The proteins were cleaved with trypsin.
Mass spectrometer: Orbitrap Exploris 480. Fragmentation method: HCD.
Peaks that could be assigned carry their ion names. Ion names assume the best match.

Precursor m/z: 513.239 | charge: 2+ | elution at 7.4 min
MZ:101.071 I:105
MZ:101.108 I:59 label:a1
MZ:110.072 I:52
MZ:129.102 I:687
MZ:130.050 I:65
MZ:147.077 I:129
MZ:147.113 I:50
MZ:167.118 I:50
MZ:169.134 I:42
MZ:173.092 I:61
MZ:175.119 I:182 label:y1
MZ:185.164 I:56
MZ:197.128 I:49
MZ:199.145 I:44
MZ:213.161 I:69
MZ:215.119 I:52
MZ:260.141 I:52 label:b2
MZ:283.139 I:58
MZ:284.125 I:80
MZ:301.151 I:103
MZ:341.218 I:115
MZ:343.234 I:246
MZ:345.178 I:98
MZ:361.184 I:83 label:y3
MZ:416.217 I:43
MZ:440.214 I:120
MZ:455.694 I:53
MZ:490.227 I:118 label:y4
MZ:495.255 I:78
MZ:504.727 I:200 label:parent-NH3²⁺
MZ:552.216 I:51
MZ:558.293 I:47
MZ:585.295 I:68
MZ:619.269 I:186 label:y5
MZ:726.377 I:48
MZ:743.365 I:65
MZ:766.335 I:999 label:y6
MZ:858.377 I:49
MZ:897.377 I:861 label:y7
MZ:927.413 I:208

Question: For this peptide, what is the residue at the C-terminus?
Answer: Residue: arginine (R).

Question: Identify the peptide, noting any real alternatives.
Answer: KMFEEGER, 99%

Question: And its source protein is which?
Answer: Aspartate aminotransferase (SAMN02745218_02829, A0A1M5DIJ7, Desulfofundulus australicus), residues 19 to 26 (shared; other genes: 1).

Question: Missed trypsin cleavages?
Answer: Missed sites: 1, after K1.

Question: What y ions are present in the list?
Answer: y1, y3, y4, y5, y6 and y7.